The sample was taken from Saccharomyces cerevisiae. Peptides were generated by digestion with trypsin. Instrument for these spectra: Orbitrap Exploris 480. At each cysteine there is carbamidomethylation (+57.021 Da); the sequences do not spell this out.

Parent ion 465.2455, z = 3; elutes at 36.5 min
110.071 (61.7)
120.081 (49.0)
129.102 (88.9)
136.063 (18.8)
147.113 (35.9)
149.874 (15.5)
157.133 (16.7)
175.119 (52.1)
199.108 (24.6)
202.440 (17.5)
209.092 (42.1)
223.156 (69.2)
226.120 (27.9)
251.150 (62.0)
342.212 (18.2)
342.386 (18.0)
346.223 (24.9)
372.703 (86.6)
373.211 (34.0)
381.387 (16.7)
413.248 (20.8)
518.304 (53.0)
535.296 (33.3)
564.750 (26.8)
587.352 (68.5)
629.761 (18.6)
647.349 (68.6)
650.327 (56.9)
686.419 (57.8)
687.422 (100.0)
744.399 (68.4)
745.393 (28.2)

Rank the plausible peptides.
HILNGDPEQSKR, 0.99

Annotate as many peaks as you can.
110.071 is imm(H), 175.119 is y1, 223.156 is a2, 251.150 is b2, 346.223 is b3-H2O, 372.703 is y6++, 518.304 is y4, 535.296 is b5, 647.349 is y5, 650.327 is b6, 744.399 is y6